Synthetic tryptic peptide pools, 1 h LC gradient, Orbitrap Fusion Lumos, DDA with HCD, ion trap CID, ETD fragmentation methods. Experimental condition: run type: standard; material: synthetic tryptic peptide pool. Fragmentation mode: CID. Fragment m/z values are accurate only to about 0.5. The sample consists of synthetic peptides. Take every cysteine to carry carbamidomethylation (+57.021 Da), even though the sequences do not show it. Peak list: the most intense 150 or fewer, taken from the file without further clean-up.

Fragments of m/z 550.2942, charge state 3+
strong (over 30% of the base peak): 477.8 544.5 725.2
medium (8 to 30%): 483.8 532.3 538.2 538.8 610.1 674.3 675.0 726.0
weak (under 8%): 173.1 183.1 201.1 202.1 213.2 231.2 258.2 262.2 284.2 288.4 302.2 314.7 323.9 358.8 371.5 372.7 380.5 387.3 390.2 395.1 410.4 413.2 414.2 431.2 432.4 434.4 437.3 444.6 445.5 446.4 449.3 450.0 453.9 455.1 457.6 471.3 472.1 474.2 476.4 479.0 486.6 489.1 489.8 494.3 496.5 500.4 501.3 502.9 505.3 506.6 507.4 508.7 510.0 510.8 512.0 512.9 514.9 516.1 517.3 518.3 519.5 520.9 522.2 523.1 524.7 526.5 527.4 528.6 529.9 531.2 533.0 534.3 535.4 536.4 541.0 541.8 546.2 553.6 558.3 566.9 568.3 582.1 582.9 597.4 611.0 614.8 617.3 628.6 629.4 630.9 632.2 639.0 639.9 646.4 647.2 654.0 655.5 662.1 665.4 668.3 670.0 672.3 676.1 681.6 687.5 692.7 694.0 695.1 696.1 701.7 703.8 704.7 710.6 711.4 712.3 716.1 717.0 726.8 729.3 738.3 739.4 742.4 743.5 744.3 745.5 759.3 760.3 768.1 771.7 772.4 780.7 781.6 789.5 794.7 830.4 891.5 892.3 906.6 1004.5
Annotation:
  173.1 a2
  201.1 b2
  410.4 y6++
  413.2 b4-H2O
  414.2 b4-H2O isotope
  453.9 y7++
  477.8 y12-H2O+++
  483.8 y12+++
  553.6 y9++
  610.1 y10++
  674.3 y11++
  725.2 y12++
Likeliest peptide: AETELQASFREVLR
Confidence: 99%
Could also be: none in contention
Mods: none | Chemical formula: C71H117N21O24 | Calculated monoisotopic mass: 1647.8580 Da | Precursor error: +1.7 ppm | Matched intensity: 38% | Cleavages seen: 6 of 13 | Order taken from the database: A1-E2, Q6-A7, F9-R14